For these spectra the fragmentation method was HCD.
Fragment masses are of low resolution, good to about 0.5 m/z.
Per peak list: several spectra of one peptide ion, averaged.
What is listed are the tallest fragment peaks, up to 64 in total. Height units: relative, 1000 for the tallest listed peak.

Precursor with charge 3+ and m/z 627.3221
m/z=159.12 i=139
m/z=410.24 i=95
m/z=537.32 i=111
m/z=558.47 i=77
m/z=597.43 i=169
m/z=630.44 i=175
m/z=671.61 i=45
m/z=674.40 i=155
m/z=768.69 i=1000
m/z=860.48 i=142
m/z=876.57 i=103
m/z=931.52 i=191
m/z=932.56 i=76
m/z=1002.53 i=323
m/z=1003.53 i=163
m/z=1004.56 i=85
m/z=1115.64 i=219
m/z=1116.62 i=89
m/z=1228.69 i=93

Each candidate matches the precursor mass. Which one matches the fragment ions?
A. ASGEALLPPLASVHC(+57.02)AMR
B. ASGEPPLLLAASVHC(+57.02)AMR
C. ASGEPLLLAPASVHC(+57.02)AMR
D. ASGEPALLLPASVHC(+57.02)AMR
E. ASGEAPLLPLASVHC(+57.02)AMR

B, peptide ASGEPPLLLAASVHC(+57.02)AMR.

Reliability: 0.99
Labelled peaks:
* 537.32 = y4
* 674.40 = y5
* 860.48 = y7
* 931.52 = y8
* 1002.53 = y9
* 1115.64 = y10
* 558.47 = y10++
* 1228.69 = y11
* 410.24 = y11+++
* 671.61 = y12++
* 768.69 = y14++
* 159.12 = b2
* 932.56 = y8 M+1
* 1003.53 = y9 M+1
* 1116.62 = y10 M+1